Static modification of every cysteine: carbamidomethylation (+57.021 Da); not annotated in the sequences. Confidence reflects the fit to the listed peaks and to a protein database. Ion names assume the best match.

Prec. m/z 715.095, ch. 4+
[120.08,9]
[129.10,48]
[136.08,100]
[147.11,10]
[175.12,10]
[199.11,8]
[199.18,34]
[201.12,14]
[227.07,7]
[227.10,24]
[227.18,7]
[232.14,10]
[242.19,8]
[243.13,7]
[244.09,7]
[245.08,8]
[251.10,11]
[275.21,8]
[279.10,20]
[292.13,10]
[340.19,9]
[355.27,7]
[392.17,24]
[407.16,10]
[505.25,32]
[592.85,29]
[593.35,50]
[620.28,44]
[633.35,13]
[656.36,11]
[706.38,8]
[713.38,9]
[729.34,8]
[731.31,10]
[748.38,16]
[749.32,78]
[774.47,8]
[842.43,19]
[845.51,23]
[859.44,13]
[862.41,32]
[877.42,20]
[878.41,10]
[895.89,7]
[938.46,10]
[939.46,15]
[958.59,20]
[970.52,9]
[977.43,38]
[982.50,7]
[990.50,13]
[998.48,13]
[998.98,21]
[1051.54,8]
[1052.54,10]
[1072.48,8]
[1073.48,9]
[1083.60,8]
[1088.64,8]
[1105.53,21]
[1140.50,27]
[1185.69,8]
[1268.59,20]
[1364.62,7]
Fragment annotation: [(175.12, "y1"), (232.14, "y2"), (392.17, "y3"), (505.25, "y4"), (620.28, "y5"), (749.32, "y6"), (862.41, "y7"), (977.43, "y8"), (1140.50, "y9"), (242.19, "b2"), (355.27, "b3"), (713.38, "b6"), (842.43, "b7"), (970.52, "b8"), (1083.60, "b9"), (656.36, "b11^2"), (859.44, "b14^2"), (998.48, "b16^2"), (731.31, "y6-H2O"), (199.18, "int II-CO"), (227.07, "int ED-H2O"), (227.18, "int II"), (243.13, "int IE"), (244.09, "int NE"), (245.08, "int ED"), (251.10, "int DY-CO"), (279.10, "int DY"), (292.13, "int YQ"), (407.16, "int DYQ"), (136.08, "imm. Y"), (998.98, "b16^2 iso1")]
Candidates, best first:
- KIINEDEKIIDDYQYDIEDLCGR 99%
Formula: C123H193N31O45S
Calculated monoisotopic mass: 2856.3488 Da
Matched intensity: 57%
Cleavages seen: 16 of 22
Observed mass: 2856.351 Da
Residues the ladder does not order: K1-I2, N4-D6, I10-D11, D12-Q14

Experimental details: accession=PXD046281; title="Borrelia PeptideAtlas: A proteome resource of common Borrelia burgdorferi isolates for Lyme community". The sample was prepared from Borreliella burgdorferi. Experimental condition: run type: fraction series; strain: B31-5A4; extract: total proteome, high pH reversed-phase fractionation; fraction: fraction 11.